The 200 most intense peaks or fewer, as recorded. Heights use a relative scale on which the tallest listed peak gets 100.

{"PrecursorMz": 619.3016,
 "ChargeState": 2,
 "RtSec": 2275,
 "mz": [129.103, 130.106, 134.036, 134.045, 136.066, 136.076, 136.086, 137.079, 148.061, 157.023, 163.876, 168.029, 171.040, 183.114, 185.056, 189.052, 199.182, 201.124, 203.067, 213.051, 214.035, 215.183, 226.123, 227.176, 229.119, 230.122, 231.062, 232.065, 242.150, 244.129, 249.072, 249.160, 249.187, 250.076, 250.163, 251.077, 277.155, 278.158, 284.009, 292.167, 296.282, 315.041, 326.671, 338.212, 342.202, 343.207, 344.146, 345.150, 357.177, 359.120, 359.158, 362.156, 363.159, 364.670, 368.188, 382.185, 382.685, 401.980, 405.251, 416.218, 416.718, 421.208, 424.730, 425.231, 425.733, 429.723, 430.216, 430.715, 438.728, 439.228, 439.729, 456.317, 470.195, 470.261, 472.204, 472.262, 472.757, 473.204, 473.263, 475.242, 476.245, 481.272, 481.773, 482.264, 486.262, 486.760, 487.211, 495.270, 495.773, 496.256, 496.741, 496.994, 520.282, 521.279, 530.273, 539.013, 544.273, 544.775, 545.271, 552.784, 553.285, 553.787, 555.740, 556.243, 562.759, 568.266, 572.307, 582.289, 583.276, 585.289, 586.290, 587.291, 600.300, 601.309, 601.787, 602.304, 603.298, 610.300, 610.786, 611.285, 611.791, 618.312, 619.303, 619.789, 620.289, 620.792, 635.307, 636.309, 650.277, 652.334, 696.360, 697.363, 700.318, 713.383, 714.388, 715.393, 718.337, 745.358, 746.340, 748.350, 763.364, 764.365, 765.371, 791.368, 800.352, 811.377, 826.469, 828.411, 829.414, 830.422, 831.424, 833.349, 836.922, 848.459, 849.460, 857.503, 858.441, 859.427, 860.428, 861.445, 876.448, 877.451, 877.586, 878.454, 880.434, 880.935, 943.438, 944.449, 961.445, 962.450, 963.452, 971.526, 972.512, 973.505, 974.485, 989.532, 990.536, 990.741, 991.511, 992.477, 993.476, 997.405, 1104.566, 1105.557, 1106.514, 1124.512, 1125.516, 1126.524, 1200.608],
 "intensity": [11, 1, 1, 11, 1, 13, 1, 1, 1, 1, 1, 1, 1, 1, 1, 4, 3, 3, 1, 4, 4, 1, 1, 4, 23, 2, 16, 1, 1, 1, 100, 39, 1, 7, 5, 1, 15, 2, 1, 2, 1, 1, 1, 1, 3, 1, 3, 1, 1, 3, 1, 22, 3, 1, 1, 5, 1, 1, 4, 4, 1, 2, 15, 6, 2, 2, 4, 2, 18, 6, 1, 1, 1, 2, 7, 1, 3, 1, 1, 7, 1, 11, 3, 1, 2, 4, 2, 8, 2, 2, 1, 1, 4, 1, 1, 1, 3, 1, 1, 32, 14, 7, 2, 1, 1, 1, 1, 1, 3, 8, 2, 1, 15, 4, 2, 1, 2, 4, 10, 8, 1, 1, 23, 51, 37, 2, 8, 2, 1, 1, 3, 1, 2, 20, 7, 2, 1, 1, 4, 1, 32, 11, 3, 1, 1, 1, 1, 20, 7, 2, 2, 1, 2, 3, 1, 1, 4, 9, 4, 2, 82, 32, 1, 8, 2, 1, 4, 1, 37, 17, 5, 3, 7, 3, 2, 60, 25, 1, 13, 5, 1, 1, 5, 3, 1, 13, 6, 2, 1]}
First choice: LYKDDQLLDD
Match probability: 99%
Modified residues: none
Chemical formula: C54H84N12O21
Bond coverage: 9 of 9
Protein: Elongin-B (ELOB, Q15370)
Order not fixed by the main ion series: none
Interpreted peaks: 134.05 y1, 249.07 y2, 362.16 y3, 475.24 y4, 603.30 y5, 833.35 y7, 961.45 y8, 1124.51 y9, 562.76 y9(2+), 277.16 b2, 405.25 b3, 520.28 b4, 635.31 b5, 763.36 b6, 382.19 b6(2+), 876.45 b7, 438.73 b7(2+), 989.53 b8, 495.27 b8(2+), 1104.57 b9, 552.78 b9(2+), 231.06 y2-H2O, 344.15 y3-H2O, 585.29 y5-H2O, 700.32 y6-H2O, 943.44 y8-H2O, 745.36 b6-H2O, 746.34 b6-NH3, 858.44 b7-H2O, 859.43 b7-NH3, 429.72 b7-H2O(2+), 430.22 b7-NH3(2+), 971.53 b8-H2O, 972.51 b8-NH3, 486.26 b8-H2O(2+), 486.76 b8-NH3(2+), 544.27 b9-NH3(2+), 249.16 a2, 848.46 a7, 610.30 parent-H2O(2+), 610.79 parent-NH3(2+), 619.30 parent(2+), 199.18 int LL-CO, 201.12 int LD-CO, 227.18 int LL, 229.12 int LD, 242.15 int QL, 244.13 int KD, 292.17 int YK, 342.20 int LLD, 357.18 int DQL, 359.12 int DDQ, 359.16 int KDD, 470.26 int DQLL, 472.20 int DDQL, 136.08 immonium Y, 137.08 immonium Y+i, 230.12 int LD+i, 232.07 y2-H2O+i, 250.08 y2+i, 250.16 a2+i, 251.08 y2+2i, 278.16 b2+i, 343.21 int LLD+i, 345.15 y3-H2O+i, 363.16 y3+i, 382.69 b6(2+)+i, 430.72 b7-NH3(2+)+i, 439.23 b7(2+)+i, 439.73 b7(2+)+2i, 473.20 int DDQL+i, 476.25 y4+i, 495.77 b8(2+)+i, 544.78 b9-NH3(2+)+i, 553.29 b9(2+)+i, 553.79 b9(2+)+2i, 586.29 y5-H2O+i, 587.29 y5-H2O+2i, 611.29 parent-NH3(2+)+i, 611.79 parent-NH3(2+)+2i, 636.31 b5+i, 764.37 b6+i, 765.37 b6+2i, 849.46 a7+i, 860.43 b7-NH3+i, 877.45 b7+i, 878.45 b7+2i, 944.45 y8-H2O+i, 962.45 y8+i, 963.45 y8+2i, 990.54 b8+i, 1125.52 y9+i, 1126.52 y9+2i

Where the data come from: The sample comes from Homo sapiens. Precursors were fragmented using HCD.